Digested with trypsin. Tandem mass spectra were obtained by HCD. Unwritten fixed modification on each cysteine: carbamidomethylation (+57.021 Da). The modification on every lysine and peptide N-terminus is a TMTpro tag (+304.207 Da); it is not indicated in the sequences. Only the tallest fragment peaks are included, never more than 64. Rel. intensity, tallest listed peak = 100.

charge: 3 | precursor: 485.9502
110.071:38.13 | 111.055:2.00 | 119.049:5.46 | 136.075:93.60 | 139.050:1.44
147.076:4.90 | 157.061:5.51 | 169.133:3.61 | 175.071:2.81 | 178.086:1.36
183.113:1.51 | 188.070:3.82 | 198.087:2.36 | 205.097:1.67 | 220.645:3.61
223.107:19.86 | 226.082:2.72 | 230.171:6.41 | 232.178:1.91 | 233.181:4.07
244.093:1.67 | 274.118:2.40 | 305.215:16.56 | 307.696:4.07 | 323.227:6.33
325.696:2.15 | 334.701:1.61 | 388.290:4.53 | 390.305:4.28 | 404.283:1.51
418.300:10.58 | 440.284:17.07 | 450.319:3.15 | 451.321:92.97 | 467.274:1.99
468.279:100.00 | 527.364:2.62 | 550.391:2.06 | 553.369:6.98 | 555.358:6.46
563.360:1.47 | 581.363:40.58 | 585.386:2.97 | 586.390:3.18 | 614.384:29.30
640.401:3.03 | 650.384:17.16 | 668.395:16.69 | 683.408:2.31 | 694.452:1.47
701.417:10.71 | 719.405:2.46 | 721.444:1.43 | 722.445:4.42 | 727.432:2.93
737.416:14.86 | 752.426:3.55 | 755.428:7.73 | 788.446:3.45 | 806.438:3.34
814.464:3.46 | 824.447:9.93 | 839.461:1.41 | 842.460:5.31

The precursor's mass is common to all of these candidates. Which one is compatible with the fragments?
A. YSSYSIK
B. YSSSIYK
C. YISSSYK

C, YISSSYK. How many b and y ions match? 2 for A, 5 for B and 10 for C.

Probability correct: 0.99
Identified fragments: 451.321: y1, 614.384: y2, 307.696: y2++, 701.417: y3, 788.446: y4, 468.279: b1, 581.363: b2, 668.395: b3, 755.428: b4, 842.460: b5, 683.408: y3-H2O, 650.384: b3-H2O, 737.416: b4-H2O, 824.447: b5-H2O, 440.284: a1, 553.369: a2, 640.401: a3, 727.432: a4, 814.464: a5, 147.076: int SS-CO, 157.061: int SS-H2O, 175.071: int SS, 136.075: imm. Y, 305.215: whole tag